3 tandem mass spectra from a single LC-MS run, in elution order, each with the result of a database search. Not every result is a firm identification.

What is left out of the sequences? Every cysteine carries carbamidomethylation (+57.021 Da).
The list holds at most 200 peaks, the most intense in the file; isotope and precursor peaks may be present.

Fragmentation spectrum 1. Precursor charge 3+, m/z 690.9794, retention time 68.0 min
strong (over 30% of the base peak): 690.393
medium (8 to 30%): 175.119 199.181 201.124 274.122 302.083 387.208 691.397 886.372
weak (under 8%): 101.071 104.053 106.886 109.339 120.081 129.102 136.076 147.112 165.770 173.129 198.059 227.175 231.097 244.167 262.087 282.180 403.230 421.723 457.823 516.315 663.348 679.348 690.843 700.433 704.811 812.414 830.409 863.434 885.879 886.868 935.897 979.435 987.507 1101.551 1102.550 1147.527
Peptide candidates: {"LSVTFDTCHTN(+0.98)DAGYNVR": "favoured, 70%"}
Measured neutral mass: 2069.916 Da
Fragment annotation: 175.119: y1, 679.348: y6, 1147.527: y10, 704.811: y12++, 886.372: y15++, 935.897: y16++, 979.435: y17++, 201.124: b2, 663.348: b6, 282.180: b3-H2O, 173.129: a2, 120.081: Imm-F, 136.076: Imm-Y, 886.868: y15++ 13C

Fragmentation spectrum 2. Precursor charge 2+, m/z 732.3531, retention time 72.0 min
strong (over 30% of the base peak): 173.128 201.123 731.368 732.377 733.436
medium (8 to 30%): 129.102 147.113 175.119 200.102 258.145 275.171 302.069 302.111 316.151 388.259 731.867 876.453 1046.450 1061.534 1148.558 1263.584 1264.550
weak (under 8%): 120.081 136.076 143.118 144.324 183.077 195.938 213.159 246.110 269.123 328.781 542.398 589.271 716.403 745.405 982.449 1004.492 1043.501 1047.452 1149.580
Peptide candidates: {"SLDSGQMDELIQK": "secure, 99%"}
Formula: C60H102N16O24S | Calculated mass: 1462.6974 Da | Intensity explained: 43% | Measured neutral mass: 1462.692 Da | Termini: one end was not made by the enzyme
Fragment annotation: 147.113: y1, 275.171: y2, 388.259: y3, 745.405: y6, 876.453: y7, 1004.492: y8, 1061.534: y9, 1148.558: y10, 1263.584: y11, 201.123: b2, 316.151: b3, 129.102: y1-H2O, 258.145: y2-NH3, 1043.501: y9-H2O, 173.128: a2

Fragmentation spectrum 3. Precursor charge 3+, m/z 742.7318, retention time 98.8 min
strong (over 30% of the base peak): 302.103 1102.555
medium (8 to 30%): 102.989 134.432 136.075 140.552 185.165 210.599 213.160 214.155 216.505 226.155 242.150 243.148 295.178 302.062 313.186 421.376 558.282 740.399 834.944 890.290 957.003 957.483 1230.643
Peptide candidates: {"QLAPFGVANPKPIFSFSNYK via the M+1 peak": "probable, 90%"}
Formula: C107H157N25O27 | Calculated mass: 2224.1681 Da | Intensity explained: 37% | Measured neutral mass: 2225.174 Da (M+1 peak)
Fragment annotation: 1102.555: y9, 1230.643: y10, 834.944: y15++, 957.003: y17++, 242.150: b2, 313.186: b3, 295.178: b3-H2O, 214.155: a2, 136.075: Imm-Y

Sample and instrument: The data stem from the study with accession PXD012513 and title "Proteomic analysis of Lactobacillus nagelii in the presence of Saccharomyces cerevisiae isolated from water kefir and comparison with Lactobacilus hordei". Conditions of this sample: organism: Liquorilactobacillus hordei; strain: TMW 1.1822; material: whole culture cells; treatment: none (single culture); time: 10 hour; medium: water kefir medium. Protein cleavage by trypsin. Spectra from Q Exactive HF, fragmentation method HCD.